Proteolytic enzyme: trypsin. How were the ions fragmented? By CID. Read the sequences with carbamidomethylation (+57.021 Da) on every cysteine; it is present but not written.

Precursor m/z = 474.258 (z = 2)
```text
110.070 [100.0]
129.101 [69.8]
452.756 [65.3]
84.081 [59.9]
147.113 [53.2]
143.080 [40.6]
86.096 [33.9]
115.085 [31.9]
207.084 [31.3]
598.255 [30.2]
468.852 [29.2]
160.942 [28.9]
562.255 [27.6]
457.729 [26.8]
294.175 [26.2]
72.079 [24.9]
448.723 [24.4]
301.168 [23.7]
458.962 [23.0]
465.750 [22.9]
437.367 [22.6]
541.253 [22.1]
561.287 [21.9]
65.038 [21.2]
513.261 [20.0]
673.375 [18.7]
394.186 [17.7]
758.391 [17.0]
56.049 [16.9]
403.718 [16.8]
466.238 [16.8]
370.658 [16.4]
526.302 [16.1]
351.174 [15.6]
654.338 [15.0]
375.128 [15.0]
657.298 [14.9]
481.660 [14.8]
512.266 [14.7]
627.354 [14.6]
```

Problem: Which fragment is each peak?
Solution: 147.11 = y_1, 143.08 = b_1, 394.19 = b_3, 541.25 = b_4, 654.34 = b_5, 129.10 = y_1-H2O, 115.09 = a_1, 513.26 = a_4, 465.75 = precursor-NH3^2+, 512.27 = internal NHFL, 72.08 = immonium V, 84.08 = immonium K-NH3, 86.10 = immonium L/I, 110.07 = immonium H

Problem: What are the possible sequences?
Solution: [Carbamyl]-VNHFLFK
Assignment confidence: 0.85
Not ruled out: anything else (prob. 0.15)